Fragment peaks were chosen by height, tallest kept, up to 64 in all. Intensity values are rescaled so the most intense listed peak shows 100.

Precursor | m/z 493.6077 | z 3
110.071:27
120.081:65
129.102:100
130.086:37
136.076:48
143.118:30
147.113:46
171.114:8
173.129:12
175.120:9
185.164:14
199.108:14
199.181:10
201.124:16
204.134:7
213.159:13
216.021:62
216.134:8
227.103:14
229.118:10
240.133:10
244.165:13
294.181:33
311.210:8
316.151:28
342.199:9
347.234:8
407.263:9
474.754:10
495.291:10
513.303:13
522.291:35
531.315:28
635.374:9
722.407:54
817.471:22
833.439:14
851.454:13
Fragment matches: 120.081: imm. F | 129.102: y1-H2O | 130.086: y1-NH3 | 147.113: y1 | 173.129: int. SL-CO | 199.108: b2-NH3 | 201.124: int. SL | 204.134: y3 2+ | 216.134: b2 | 227.103: int. PE | 229.118: int. LD | 294.181: y2 | 311.210: b3-H2O | 316.151: int. SLD | 342.199: int. LDL | 407.263: y3 | 474.754: y8 2+ | 513.303: b5-H2O | 522.291: y4 | 531.315: b5 | 635.374: y5 | 722.407: y6 | 833.439: y7-H2O | 851.454: y7
Call: SKLTTPESLDLFK
Probability correct: 0.99
Mods: none
Elemental formula: C67H111N15O22
Precursor error: -1.0 ppm
Cleavages seen: 9 of 12
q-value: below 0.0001
Source protein: UDP-N-acetylmuramoyl-L-alanyl-D-glutamate--L-lysine ligase (murE, Q8DST2)
Location: 159-171
Species: Streptococcus mutans
Residues whose order the peaks leave open: S1-K2, L3-T5

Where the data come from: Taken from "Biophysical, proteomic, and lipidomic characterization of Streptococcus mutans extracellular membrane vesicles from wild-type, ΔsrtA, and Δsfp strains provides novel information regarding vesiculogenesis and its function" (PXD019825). Taxonomy: Streptococcus mutans serotype C. Experimental condition: material: cytoplasmic membrane; medium: Terleckyj defined medium; genotype: srtA deletion. Protein digestion was performed with trypsin. For these measurements the instrument was Q Exactive HF.